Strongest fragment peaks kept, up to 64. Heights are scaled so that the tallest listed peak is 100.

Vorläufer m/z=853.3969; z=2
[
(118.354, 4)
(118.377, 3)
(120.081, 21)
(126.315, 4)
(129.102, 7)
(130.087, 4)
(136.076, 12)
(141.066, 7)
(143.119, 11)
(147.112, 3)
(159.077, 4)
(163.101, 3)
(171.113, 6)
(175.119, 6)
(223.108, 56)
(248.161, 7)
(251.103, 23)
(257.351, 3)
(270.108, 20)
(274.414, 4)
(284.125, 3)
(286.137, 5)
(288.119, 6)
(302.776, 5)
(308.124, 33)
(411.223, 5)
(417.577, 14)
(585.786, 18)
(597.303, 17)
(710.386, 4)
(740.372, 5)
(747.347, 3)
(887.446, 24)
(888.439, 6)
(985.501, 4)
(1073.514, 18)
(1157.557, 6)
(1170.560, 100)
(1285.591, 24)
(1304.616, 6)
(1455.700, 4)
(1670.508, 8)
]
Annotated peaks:
1170.560: y10
223.108: a2
308.124: b3
887.446: y7
1285.591: y11
251.103: b2
120.081: imm(F)
270.108: internal DPG
585.786: y10 2+
1073.514: y9
136.076: imm(Y)
143.119: internal GI-CO
171.113: internal GI
175.119: y1
740.372: y6
286.137: internal GID
1455.700: y13
284.125: internal PGE
Candidate: SYGIDPGEFSSFLMR
Confidence: 99%
Alternatives: nothing close
Modifications: none; Chemical formula: C77H112N18O24S; Calculated monoisotopic mass: 1704.7818 Da; Share of listed intensity explained: 74%; Bond coverage: 8 of 14; Source protein: Protein phosphatase (Dmel\CG12091, Q9W0E2); Precursor neutral mass: 1704.779 Da

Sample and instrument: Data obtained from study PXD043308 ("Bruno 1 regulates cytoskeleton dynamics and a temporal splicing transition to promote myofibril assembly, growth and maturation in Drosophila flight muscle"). Species sampled: Drosophila melanogaster. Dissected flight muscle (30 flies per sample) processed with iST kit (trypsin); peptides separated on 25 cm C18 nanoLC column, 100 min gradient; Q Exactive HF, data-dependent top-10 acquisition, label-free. Conditions of this sample: material: flight muscle. The digestion used trypsin. The peptide ions were fragmented by HCD; the mass spectrometer was Q Exactive HF.